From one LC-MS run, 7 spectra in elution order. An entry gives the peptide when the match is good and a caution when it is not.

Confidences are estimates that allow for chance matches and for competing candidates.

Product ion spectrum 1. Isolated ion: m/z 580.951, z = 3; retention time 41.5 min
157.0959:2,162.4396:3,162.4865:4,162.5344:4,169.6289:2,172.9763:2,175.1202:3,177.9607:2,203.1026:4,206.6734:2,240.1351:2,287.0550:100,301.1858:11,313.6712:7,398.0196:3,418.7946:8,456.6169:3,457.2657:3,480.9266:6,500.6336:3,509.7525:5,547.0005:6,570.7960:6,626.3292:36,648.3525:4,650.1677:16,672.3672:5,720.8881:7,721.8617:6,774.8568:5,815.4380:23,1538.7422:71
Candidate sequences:
1. TTPPTQKPPS[Phospho]PPMPGK (0.80)
2. TTPPT[Phospho]QKPPSPPMPGK (0.05)
Fragment matches, taking the likeliest candidate: 301.1858 (y3); 626.3292 (y6); 313.6712 (y6++); 1538.7422 (y14); 203.1026 (b2); 672.3672 (y13-H3PO4++); 720.8881 (y14-H3PO4++)

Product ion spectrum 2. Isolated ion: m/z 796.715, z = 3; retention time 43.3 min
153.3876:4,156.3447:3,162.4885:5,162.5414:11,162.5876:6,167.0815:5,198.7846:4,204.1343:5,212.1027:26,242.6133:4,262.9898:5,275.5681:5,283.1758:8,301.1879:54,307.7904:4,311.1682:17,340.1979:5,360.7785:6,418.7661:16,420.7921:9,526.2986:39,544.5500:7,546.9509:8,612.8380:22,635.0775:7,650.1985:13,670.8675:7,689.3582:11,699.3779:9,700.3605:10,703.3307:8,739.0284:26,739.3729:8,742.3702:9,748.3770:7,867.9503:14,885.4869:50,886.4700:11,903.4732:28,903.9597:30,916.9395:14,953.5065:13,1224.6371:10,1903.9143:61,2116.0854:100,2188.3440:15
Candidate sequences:
1. SSPNVANQAQS[Phospho]PGGKPVYPGAPGK (0.90)
Fragment matches: 204.1343 (y2); 301.1879 (y3); 526.2986 (y6); 689.3582 (y7); 885.4869 (y9); 612.8380 (y13++); 916.9395 (y18++); 1903.9143 (y19); 283.1758 (y3-H2O); 867.9503 (y18-H3PO4++); 903.4732 (y19-H3PO4++); 2116.0854 (y22-H3PO4); 212.1027 (int(PN)); 340.1979 (int(PGGK))

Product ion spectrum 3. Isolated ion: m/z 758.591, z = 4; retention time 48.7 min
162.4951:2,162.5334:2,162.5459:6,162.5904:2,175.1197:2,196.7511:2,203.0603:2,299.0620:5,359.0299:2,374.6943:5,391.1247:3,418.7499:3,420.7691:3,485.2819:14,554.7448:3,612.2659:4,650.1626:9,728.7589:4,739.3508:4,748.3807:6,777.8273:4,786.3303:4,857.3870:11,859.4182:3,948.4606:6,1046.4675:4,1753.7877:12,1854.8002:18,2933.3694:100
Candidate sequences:
1. YRPSSEHHNDNFSLSTIAEGS[Phospho]HPNVR (0.90)
Fragment matches: 175.1197 (y1); 485.2819 (y4); 857.3870 (b7); 554.7448 (b9++); 612.2659 (b10++); 786.3303 (b13++); 748.3807 (y7-H3PO4); 374.6943 (y7-H3PO4++); 948.4606 (y9-H3PO4); 777.8273 (b13-NH3++); 1753.7877 (b15-H2O); 1854.8002 (b16-H2O)

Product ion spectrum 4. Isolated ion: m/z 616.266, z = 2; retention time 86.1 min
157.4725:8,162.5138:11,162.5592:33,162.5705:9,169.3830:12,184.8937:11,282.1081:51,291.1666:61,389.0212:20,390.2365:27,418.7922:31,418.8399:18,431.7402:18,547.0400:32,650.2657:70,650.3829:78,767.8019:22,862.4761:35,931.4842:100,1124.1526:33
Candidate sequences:
1. DSS[Phospho]PDFLVSGK (0.75)
2. DS[Phospho]SPDFLVSGK (0.20)
Fragment matches, taking the likeliest candidate: 291.1666 (y3); 390.2365 (y4); 650.3829 (y6); 862.4761 (y8); 431.7402 (y8++); 931.4842 (y9-H3PO4)

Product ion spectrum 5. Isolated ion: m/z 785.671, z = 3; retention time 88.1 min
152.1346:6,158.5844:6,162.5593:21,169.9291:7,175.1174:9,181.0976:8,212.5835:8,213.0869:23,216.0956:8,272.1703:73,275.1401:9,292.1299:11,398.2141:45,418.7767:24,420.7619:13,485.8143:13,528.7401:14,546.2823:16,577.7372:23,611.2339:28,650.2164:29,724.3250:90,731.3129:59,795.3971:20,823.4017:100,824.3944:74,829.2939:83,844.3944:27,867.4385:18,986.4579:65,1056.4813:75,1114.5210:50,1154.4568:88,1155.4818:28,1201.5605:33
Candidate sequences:
1. TDHGAEIVYQSPDISMDGS[Phospho]PR (0.99)
Fragment matches: 175.1174 (y1); 272.1703 (y2); 829.2939 (y7); 1154.4568 (y10); 577.7372 (y10++); 611.2339 (b6); 724.3250 (b7); 823.4017 (b8); 986.4579 (b9); 1114.5210 (b10); 1201.5605 (b11); 398.2141 (y4-H3PO4); 731.3129 (y7-H3PO4); 844.3944 (y8-H3PO4); 1056.4813 (y10-H3PO4); 528.7401 (y10-H3PO4++); 795.3971 (a8); 213.0869 (int(PD)); 292.1299 (int(YQ))

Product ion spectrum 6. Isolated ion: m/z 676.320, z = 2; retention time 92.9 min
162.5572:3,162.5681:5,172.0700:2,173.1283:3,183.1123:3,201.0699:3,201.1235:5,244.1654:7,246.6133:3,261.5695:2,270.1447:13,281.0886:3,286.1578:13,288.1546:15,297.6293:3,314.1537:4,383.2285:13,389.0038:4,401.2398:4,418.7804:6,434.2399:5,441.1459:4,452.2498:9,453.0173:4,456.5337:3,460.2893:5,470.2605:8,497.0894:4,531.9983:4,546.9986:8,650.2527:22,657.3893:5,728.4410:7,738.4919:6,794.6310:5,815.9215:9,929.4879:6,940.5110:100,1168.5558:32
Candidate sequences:
1. LS[Phospho]MPDATAIQPK (0.90)
Fragment matches: 244.1654 (y2); 657.3893 (y6); 728.4410 (y7); 940.5110 (y9); 281.0886 (b2); 183.1123 (b2-H3PO4); 314.1537 (b3-H3PO4)

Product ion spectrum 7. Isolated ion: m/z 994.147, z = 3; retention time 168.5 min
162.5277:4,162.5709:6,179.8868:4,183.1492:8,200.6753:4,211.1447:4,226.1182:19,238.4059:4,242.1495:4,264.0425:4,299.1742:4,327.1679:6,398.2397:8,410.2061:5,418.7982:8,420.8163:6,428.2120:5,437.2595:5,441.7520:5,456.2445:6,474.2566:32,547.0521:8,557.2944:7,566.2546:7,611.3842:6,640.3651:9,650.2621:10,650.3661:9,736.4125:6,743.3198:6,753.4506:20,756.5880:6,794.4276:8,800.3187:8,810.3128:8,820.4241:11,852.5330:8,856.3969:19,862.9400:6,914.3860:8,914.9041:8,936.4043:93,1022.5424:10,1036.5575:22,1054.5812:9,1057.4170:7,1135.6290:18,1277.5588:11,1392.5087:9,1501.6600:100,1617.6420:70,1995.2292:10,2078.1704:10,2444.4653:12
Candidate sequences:
1. IQGVLELVDSIPLPQSTSS[Phospho]PPST[Phospho]PTEK (0.40)
2. IQGVLELVDSIPLPQS[Phospho]TSSPPST[Phospho]PTEK (0.15)
3. IQGVLELVDSIPLPQSTS[Phospho]SPPST[Phospho]PTEK (0.15)
4. IQGVLELVDSIPLPQST[Phospho]SSPPST[Phospho]PTEK (0.10)
Fragment matches, taking the likeliest candidate: 474.2566 (y4); 936.4043 (y8); 242.1495 (b2); 299.1742 (b3); 398.2397 (b4); 640.3651 (b6); 753.4506 (b7); 1054.5812 (b10); 456.2445 (y4-H2O); 557.2944 (y5-H3PO4); 1036.5575 (b10-H2O)

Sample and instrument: Material from Carassius carassius was analysed. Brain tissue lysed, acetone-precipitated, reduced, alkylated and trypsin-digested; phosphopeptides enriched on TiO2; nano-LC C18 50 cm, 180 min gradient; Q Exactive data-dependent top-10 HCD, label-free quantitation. Enzymatic digestion was performed using trypsin. Spectra from Q Exactive.